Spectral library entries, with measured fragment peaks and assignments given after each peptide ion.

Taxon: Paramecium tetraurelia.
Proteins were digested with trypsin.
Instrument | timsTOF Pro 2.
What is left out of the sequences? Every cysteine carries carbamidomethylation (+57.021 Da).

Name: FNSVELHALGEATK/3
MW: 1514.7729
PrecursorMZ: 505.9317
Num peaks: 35
110.0715 3 imm(H)
120.0805 100 imm(F)
124.9797 2
129.1015 12 y(1)-H2O
130.0856 3 y(1)-NH3
136.0752 12
143.1173 3
147.1120 10 y(1)
159.1119 8 internal SV-CO
175.1187 2
187.1066 4 internal SV
202.0796 2 internal NS
202.0988 2
215.1376 7
217.0958 11
234.1235 3 a(2)
245.0912 7 b(2)-NH3
249.1575 3
256.1283 2
262.1172 9 b(2)
301.0606 2
316.1478 3 internal SVE
319.1959 5 y(3)
458.2578 2
470.2591 3 y(9)²⁺
495.3117 4
584.3155 4 y(11)²⁺
618.3401 13 y(6)
627.8340 10 y(12)²⁺
676.8509 4
684.3517 6
689.3767 20 y(7)
778.5099 5
826.4331 21 y(8)
893.7488 4
Match confidence: almost certain, 99%

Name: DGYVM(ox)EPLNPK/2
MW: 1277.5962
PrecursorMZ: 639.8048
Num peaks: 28
97.4824 13
101.0706 4
129.1018 14 y(1)-H2O
136.0753 100 imm(Y)
147.1121 4 y(1)
176.0628 3
179.8518 3
183.1103 4
213.0843 3
214.9013 4
221.0915 4 internal GY
244.1642 23 y(2)
247.1141 4
280.4017 4
308.1201 4 a(3)
325.1858 7 internal PLN
336.1169 27 b(3)
444.9888 5
478.2950 5
568.3475 29 y(5)
591.2907 7
608.2633 5
697.3891 9 y(6)
780.4100 12
787.3306 5
844.4175 41 y(7)
880.5053 7
1318.9740 7
Match confidence: almost certain, 99%

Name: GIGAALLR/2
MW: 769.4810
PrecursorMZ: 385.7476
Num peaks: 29
54.4637 2
67.7868 21
70.0658 8
72.0814 3
73.0475 2
75.0559 8
84.0811 3
86.0969 45 imm(L/I)
104.1474 2
120.0811 3
136.0754 4
143.1177 100 a(2)
161.0599 2
167.0551 5
169.4827 2
171.1127 11 b(2)
175.1189 12 y(1)
200.1035 3 internal GAA
221.0841 9
225.0418 27
228.1335 5 b(3)
239.0950 14
271.1751 5 y(2)-NH3
288.2053 2 y(2)
299.0596 5
401.2886 4 y(3)
472.3225 5 y(4)
600.3815 64 y(6)
779.5483 5
Match confidence: almost certain, 99%